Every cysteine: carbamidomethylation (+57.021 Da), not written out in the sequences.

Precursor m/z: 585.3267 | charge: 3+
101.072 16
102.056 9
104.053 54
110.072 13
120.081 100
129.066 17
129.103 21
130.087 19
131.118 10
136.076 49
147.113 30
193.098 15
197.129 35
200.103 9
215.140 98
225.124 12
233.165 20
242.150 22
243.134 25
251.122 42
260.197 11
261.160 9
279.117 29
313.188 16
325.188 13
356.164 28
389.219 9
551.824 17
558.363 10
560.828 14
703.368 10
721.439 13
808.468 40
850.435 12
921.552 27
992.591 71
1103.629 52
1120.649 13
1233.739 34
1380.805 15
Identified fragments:
imm(Q): 101.07
a1: 102.06
imm(M): 104.05
imm(H): 110.07
imm(F): 120.08
y1-H2O: 129.10
y1-NH3: 130.09
y1: 147.11
QA internal: 200.10
a2: 215.14
b2-H2O: 225.12
FL-CO internal: 233.17
LQ internal: 242.15
b2: 243.13
MF-CO internal: 251.12
y2: 260.20
FL internal: 261.16
MF internal: 279.12
LQA internal: 313.19
PNI internal: 325.19
b3-H2O: 356.16
FLQ internal: 389.22
y10-H2O(2+): 551.82
y10(2+): 560.83
y6: 721.44
y7: 808.47
y8: 921.55
y9: 992.59
y10-NH3: 1103.63
y10: 1120.65
y11: 1233.74
y12: 1380.81
Proposed peptide: EIMFLQALSHPNIIK
Certainty: 99%
Modifications: none
Calculated mass: 1752.9597 Da
Matched intensity: 85%
Cleavages seen: 10 of 14
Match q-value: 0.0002
Protein match: Mitogen-activated protein kinase (Tb10.70.2070, Q38B88)
Neutral mass: 1752.958 Da
Order taken from the database: E1-I2, H10-I13

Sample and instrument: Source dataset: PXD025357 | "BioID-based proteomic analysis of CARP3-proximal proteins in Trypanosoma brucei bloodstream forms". Species of origin: Trypanosoma brucei. Experimental condition: material: cells; time: bloodstream form. Protein digestion was performed with trypsin. Instrument = Q Exactive. Note that fragments of known charge are reported as if singly charged.